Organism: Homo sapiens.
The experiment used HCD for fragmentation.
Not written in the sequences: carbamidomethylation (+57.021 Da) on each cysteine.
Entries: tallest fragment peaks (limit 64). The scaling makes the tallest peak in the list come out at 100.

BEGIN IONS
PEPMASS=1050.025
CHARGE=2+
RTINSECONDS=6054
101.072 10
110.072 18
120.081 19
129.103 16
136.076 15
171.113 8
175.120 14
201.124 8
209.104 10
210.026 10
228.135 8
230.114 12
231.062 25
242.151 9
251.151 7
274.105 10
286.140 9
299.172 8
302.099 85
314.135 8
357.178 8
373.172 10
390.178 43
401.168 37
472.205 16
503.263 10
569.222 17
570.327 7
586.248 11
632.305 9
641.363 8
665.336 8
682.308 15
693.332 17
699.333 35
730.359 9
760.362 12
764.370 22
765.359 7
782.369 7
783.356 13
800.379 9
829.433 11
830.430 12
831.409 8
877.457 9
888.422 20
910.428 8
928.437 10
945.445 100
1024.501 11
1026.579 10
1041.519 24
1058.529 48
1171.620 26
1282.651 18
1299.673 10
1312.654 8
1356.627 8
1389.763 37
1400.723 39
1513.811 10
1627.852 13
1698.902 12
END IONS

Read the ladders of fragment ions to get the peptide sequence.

Precursor m/z 1050.025 at 2+ works out to 2098.035 Da neutral mass.

The y ions, taken from the C-terminus, build up from water plus a proton (19.018):
y? 390.178: +371.160 = an open gap
y? 503.263: +113.085 = L/I
y? 632.305: +129.042 = E
y? 760.362: +128.057 = Q
y? 831.409: +71.047 = A
y? 888.422: +57.013 = G
y? 945.445: +57.023 = G
y? 1058.529: +113.084 = L/I
y? 1171.620: +113.091 = L/I
y? 1299.673: +128.053 = Q
y? 1400.723: +101.050 = T
y? 1513.811: +113.088 = L/I
y? 1627.852: +114.041 = N
Taking the last y ion from MH+ leaves 471.19 = an open gap

Take a proton (1.007) as the start and read the b series from the N-terminus:
b2 231.062: +230.055 = a mass that would fit D + D
b3 302.099: +71.037 = A
b4 401.168: +99.069 = V
b5 472.205: +71.037 = A
b6 586.248: +114.043 = N
b7 699.333: +113.085 = L/I
b8 800.379: +101.046 = T
b9 928.437: +128.058 = Q
b10 1041.519: +113.082 = L/I

Result: [230.055 Da]AVANLTQLLGGAQEL[371.160 Da], incomplete where a mass is shown. L is written for L/I.

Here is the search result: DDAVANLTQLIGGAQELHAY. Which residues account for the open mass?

Gap 230.055 -> DD (230.054)
Gap 371.160 -> HAY (371.159)
Whole peptide: calculated 2098.033 Da, measured 2098.035.

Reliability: 99%
Identified fragments: 101.072 imm(Q), 110.072 imm(H), 136.076 imm(Y), 171.113 internal-AV, 209.104 internal-HA, 228.135 internal-NL, 230.114 internal-TQ, 231.062 b2, 242.151 internal-QL, 251.151 internal-LH, 274.105 a3, 286.140 internal-DAV, 299.172 internal-ANL, 302.099 b3, 357.178 internal-DAVA, 373.172 a4, 390.178 y3, 401.168 b4, 472.205 b5, 503.263 y4, 569.222 b6-NH3, 586.248 b6, 632.305 y5, 682.308 b7-NH3, 699.333 b7, 760.362 y6, 782.369 b8-H2O, 783.356 b8-NH3, 800.379 b8, 831.409 y7, 888.422 y8, 910.428 b9-H2O, 928.437 b9, 945.445 y9, 1024.501 b10-NH3, 1041.519 b10, 1058.529 y10, 1171.620 y11, 1282.651 y12-NH3, 1299.673 y12, 1400.723 y13, 1513.811 y14, 1627.852 y15